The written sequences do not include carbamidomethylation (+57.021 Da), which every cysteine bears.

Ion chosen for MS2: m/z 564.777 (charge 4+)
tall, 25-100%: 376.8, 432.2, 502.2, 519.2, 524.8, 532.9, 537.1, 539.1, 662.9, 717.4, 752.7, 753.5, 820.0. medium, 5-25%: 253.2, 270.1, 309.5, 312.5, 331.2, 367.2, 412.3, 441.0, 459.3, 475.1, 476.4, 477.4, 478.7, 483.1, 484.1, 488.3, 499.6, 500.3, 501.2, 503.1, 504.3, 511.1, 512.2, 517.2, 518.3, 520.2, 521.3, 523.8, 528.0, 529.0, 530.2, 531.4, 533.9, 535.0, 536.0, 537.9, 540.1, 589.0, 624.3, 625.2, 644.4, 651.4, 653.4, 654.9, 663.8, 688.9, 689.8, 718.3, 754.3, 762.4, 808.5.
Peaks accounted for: 432.2 [y3], 524.8 [y9^2], 589.0 [y10^2], 653.4 [y11^2], 717.4 [y13^2], 270.1 [b2], 367.2 [b3], 624.3 [b6], 476.4 [b10^2], 762.4 [b15^2], 820.0 [b16^2], 752.7 [y14^2 or b7], 625.2 [b6 M+1]
Best match: LRPGEAQAGAEKGEEDADKER (confidence 0.99)
Matched intensity: 30%
Protein's organism: Trypanosoma cruzi

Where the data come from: The sample was taken from Trypanosoma cruzi Dm28c. Experimental condition: strain: Dm28c; genotype: wild type. Cleavage enzyme: trypsin. Measurements were performed with LTQ Orbitrap XL ETD as the instrument. Fragments were measured at unit resolution, so match them within 0.5 m/z.